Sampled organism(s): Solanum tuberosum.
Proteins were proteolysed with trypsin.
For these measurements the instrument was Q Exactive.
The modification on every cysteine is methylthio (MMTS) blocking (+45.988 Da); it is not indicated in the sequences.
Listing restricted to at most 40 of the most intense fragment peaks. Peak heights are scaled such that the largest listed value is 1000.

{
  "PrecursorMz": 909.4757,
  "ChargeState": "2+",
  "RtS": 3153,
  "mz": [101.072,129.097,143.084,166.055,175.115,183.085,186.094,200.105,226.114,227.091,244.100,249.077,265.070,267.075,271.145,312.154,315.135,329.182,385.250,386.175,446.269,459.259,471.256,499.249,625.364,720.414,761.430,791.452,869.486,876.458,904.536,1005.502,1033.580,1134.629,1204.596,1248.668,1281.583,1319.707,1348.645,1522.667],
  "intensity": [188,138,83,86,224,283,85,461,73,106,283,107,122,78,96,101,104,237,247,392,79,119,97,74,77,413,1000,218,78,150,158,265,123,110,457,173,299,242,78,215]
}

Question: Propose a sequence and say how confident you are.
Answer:
  AAQDIANTELAPTHPIR, very high

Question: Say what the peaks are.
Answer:
101.072 → imm. Q
143.084 → b2
471.256 → a5
499.249 → b5
720.414 → y6
791.452 → y7
904.536 → y8
1033.580 → y9
1134.629 → y10
1248.668 → y11
1319.707 → y12

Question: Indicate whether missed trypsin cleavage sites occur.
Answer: Zero.

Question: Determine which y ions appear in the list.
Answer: y6, y7, y8, y9, y10, y11 and y12.

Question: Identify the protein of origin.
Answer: 14-3-3 domain-containing protein (KY290_010028, A0ABQ7VXV8), residues 155 to 171 (not unique: other genes encoding it, 1).